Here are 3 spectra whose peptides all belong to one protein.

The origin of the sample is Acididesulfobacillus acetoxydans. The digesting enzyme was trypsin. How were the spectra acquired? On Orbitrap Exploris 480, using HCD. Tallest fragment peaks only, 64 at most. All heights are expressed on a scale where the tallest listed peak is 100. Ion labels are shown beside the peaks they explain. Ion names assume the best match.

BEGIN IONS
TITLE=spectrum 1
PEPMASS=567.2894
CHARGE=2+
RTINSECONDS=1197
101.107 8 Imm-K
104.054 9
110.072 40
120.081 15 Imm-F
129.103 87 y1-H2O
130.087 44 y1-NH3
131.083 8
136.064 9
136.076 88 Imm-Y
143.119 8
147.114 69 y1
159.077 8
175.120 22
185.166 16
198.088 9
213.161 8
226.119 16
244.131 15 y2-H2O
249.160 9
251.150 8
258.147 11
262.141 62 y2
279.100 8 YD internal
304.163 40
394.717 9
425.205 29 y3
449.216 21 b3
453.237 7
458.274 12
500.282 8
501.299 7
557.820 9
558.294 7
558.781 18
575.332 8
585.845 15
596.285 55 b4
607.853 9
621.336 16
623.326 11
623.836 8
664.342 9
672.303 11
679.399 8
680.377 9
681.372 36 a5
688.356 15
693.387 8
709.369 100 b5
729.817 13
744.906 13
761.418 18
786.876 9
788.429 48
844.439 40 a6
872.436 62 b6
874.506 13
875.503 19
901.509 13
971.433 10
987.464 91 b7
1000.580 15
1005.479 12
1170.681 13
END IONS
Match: RYEFLYDK (prob. 0.99)

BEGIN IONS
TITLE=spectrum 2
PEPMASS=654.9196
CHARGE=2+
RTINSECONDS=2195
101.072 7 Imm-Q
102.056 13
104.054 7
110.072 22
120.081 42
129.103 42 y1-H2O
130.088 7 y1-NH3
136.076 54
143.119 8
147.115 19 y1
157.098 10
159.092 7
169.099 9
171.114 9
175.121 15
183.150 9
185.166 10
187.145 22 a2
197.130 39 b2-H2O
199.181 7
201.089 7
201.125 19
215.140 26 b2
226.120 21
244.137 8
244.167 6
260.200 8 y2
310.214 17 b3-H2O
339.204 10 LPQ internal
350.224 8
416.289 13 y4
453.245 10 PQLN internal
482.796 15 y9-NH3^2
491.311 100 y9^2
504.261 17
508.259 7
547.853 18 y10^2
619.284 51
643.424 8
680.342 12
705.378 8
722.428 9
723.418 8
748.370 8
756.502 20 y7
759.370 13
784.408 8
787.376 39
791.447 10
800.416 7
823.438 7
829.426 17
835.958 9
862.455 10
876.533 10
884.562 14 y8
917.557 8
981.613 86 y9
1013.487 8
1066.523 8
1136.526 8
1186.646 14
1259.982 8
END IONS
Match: LTLPQLNIGVLK (prob. 0.99)

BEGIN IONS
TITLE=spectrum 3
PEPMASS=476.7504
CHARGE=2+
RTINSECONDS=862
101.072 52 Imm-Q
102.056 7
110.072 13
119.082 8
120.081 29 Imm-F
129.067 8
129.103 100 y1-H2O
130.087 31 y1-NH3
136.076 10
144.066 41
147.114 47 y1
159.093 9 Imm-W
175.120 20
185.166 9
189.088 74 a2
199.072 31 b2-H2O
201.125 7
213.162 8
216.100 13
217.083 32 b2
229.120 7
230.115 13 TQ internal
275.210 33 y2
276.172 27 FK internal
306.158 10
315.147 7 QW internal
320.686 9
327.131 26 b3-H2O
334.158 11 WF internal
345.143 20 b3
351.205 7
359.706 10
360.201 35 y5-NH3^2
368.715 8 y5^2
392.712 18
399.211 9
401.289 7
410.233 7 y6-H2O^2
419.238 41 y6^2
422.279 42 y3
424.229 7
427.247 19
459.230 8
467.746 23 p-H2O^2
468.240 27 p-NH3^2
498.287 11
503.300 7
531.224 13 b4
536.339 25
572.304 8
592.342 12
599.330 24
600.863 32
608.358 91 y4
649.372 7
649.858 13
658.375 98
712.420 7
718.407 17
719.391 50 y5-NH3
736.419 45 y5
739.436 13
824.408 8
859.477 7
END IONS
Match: DTQWFKK (prob. 0.99)
Probable co-eluting peptide: KTNVEFITVHSR [z=3] - 175.120 is y1, 399.211 is y3, 572.304 is b5, 599.330 is y5, 712.420 is y6

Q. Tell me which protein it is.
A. Methyltransferase domain protein (DEACI_2052, A0A8S0XD67).

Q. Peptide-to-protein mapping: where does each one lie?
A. LTLPQLNIGVLK (4-15), DTQWFKK (585-591), RYEFLYDK (605-612).

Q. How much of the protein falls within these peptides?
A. The peptides include 27 of the 652 residues of the protein (4%).